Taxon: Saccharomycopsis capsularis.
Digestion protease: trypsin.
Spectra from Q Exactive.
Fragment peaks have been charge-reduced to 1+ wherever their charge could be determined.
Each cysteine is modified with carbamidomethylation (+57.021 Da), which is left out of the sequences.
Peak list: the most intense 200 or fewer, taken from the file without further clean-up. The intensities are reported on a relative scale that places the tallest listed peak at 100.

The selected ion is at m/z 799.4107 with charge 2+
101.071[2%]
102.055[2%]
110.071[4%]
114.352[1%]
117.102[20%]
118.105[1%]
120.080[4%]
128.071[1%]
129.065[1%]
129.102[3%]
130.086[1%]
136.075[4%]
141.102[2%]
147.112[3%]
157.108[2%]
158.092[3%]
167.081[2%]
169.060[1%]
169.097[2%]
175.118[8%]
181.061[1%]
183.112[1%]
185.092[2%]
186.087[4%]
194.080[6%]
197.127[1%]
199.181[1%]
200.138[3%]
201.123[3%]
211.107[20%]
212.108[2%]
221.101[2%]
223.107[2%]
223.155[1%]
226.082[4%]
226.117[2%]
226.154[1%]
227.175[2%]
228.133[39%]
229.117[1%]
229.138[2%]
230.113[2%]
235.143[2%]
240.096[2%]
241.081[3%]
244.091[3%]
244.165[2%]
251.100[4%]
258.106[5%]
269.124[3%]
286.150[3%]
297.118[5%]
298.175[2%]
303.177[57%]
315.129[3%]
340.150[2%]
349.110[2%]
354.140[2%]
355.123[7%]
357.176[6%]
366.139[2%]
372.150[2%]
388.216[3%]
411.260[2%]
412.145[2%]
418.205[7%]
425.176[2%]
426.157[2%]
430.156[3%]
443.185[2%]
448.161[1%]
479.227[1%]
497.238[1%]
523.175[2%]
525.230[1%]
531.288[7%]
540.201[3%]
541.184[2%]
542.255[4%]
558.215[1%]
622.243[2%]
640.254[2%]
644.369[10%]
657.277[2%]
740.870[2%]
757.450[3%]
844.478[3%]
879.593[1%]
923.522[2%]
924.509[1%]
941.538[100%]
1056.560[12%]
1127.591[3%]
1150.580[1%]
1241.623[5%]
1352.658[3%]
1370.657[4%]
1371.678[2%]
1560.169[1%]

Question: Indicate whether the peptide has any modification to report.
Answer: No modifications to list.

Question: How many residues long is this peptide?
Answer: Peptide length = 14 residues.

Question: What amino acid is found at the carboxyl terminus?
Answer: Arginine, symbol R.

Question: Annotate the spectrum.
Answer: imm(Q) (101.071) | imm(E) (102.055) | y1-H2O (157.108) | y1-NH3 (158.092) | PS-H2O internal (167.081) | y1 (175.118) | SL-H2O internal (183.112) | PS internal (185.092) | NA internal (186.087) | LL-CO internal (199.181) | a2 (200.138) | SL internal (201.123) | b2-NH3 (211.107) | b2-NH3 iso1 (212.108) | EN-H2O internal (226.082) | LL internal (227.175) | b2 (228.133) | LD internal (229.117) | b2 iso1 (229.138) | QE-CO internal (230.113) | QE-H2O internal (240.096) | EN internal (244.091) | QE internal (258.106) | y2-NH3 (286.150) | ENA-H2O internal (297.118) | PSL internal (298.175) | y2 (303.177) | ENA internal (315.129) | b3-NH3 (340.150) | QEN-H2O internal (354.140) | b3 (357.176) | QEN internal (372.150) | PSLL internal (411.260) | y3 (418.205) | ENAD internal (430.156) | QENA internal (443.185) | b5-NH3 (525.230) | y4 (531.288) | b5 (542.255) | b6-NH3 (640.254) | y5 (644.369) | b6 (657.277) | y13-H2O 2+ (740.870) | y6 (757.450) | y7 (844.478) | y8-H2O (923.522) | y8-NH3 (924.509) | y8 (941.538) | y9 (1056.560) | y10 (1127.591) | y11 (1241.623) | y12-H2O (1352.658)

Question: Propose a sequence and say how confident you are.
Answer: {"VQENADPSLLLDQR": 0.99}